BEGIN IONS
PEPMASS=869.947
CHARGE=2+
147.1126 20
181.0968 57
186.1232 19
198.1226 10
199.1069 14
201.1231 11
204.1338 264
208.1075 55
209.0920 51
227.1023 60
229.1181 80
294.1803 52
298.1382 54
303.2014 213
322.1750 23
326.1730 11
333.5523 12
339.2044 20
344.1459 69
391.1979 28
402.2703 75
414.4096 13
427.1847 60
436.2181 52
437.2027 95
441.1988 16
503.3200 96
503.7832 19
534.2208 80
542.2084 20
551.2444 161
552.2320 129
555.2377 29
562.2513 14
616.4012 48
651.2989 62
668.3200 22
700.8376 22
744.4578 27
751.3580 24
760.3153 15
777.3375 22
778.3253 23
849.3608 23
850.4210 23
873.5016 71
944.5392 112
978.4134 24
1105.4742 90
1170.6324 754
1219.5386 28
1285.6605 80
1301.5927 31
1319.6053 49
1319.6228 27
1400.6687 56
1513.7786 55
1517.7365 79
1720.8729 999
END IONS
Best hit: QPLDDPEAEQLTVVGK (99%)
Modifications: none; Chemical formula: C75H123N19O28; Theoretical neutral mass: 1737.8785 Da; Bonds covered: 13 of 15; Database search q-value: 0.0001; Source protein: Serine/threonine-protein kinase/endoribonuclease IRE2 (ERN2, Q76MJ5); Precursor neutral mass: 1737.879 Da; Residues whose order the peaks leave open: Q1-P2, P6-E7
Ion assignments: [(1170.6324, "y11"), (204.1338, "y2"), (303.2014, "y3"), (551.2444, "b5-18"), (552.2320, "b5-17"), (944.5392, "y9"), (503.3200, "y5"), (437.2027, "b4-17"), (1105.4742, "b10-18"), (229.1181, "int(LD)"), (1285.6605, "y12"), (1517.7365, "b14-18"), (402.2703, "y4"), (873.5016, "y8"), (344.1459, "int(LDD)"), (227.1023, "int(PE)"), (427.1847, "int(PEAE)"), (208.1075, "b2-18"), (1513.7786, "y14"), (298.1382, "int(PEA)"), (436.2181, "b4-18"), (209.0920, "b2-17"), (1319.6053, "b12-18"), (616.4012, "y6"), (555.2377, "int(PEAEQ)"), (1219.5386, "b11-17"), (744.4578, "y7"), (778.3253, "b7-17"), (322.1750, "b3-17"), (849.3608, "b8-17"), (668.3200, "int(PEAEQL)"), (777.3375, "b7-18"), (147.1126, "y1"), (339.2044, "b3"), (186.1232, "y2-18"), (441.1988, "int(PLDD)"), (199.1069, "int(PE-28)"), (326.1730, "int(PLD)"), (201.1231, "int(TV)"), (198.1226, "a2")]

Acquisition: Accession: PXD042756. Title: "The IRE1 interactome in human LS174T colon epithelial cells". The sample material stems from Homo sapiens. Experimental condition: strain: LS174T; material: colon epithelial cell line. Digestion: trypsin. Instrument used: Q Exactive. Multiply charged fragments may be listed at their singly charged m/z, since the data were charge-deconvoluted.